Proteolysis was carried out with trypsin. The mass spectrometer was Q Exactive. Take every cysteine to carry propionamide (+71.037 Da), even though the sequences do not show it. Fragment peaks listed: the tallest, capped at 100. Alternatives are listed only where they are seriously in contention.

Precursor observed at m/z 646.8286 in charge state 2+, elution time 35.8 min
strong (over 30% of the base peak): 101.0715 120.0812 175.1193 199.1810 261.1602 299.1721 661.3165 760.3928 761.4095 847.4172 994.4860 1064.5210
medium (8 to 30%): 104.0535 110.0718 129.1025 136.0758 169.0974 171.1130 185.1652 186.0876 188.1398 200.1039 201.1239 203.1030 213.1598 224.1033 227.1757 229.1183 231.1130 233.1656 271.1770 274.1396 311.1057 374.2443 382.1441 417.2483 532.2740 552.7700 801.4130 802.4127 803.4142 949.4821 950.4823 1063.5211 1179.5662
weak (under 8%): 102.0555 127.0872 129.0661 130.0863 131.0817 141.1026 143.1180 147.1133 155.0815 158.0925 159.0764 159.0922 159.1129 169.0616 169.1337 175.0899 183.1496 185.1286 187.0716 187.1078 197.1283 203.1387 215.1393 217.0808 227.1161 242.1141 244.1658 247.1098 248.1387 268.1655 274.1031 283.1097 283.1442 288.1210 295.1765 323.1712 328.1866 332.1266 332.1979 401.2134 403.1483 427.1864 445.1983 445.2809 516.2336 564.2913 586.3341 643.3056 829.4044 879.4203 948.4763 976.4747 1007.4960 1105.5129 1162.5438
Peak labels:
175.1193	y1 +R
417.2483	y3 +IE
532.2740	y4 +D
661.3165	y5 +E
847.4172	y7 +SV
994.4860	y8 +F
1179.5662	y10 +GQ
171.1130	b2 +LG
299.1721	b3 +Q
158.0925	y1-NH3
643.3056	y5-H2O
829.4044	y7-H2O
976.4747	y8-H2O
1105.5129	y9-NH3
552.7700	y9-H2O^2
1162.5438	y10-NH3
143.1180	a2
271.1770	a3
101.0715	imm. Q
102.0555	imm. E
120.0812	imm. F
Assignment: LGQFSVEDIER 99%
PTMs: none; Formula: C56H89N15O20; Explained intensity: 39%; Bonds covered: 8 of 10; Observed mass: 1291.643 Da